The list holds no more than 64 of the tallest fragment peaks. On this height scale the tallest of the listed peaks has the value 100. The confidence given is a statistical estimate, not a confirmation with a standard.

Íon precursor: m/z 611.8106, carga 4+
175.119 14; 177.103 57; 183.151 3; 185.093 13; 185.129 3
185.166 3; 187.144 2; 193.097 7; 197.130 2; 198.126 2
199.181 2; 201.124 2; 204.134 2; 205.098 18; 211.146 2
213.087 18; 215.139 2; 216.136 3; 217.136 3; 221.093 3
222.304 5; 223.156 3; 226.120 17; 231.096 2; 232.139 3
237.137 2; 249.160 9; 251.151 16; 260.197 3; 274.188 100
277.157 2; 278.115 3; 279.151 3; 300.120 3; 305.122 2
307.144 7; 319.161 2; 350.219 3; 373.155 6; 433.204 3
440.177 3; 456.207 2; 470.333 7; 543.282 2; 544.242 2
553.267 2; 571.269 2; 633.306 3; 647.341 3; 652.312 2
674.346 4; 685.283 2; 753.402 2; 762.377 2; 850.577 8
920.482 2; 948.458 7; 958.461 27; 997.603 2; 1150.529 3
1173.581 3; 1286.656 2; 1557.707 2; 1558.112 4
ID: GFFPDSGTLVHLSKPQTNEDVR
ID confidence: fairly confident, 90%
Modified residues: none | Calculated monoisotopic mass: 2443.2132 Da | Intensity explained: 69% | Bond coverage: 5 of 21 | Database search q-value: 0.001 | Protein: Uncharacterized protein (SMACR_01282, A0A8S8ZXI4) | Observed mass: 2443.213 Da | Order taken from the database: G1-F2, F3-L12, S13-K14, P15-D20
Matched peaks:
175.119: y1 +R
274.188: y2 +V
958.461: y8
1173.581: y10 +SK
205.098: b2 +GF
177.103: a2
185.093: int(PD-CO)
187.144: int(TL-CO)
197.130: int(TL-H2O)
198.126: int(PQ-CO)
201.124: int(LS)
213.087: int(PD)
215.139: int(TL)
216.136: int(SK)
223.156: int(HL-CO)
226.120: int(PQ)
237.137: int(VH)
251.151: int(HL)
300.120: int(PDS)
350.219: int(LVH)
685.283: int(PQTNED)

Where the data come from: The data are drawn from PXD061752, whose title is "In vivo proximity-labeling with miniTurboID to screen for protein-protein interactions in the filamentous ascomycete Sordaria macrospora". The biological source of the sample is Sordaria macrospora. Sample conditions: material: mycelium, biotin affinity-enriched proteins; medium: Biomalt maize medium. The sample was digested using trypsin. The measurements were made on Q Exactive HF. Peaks come from MaxQuant's processed lists, in which most multiply charged fragments are given as 1+.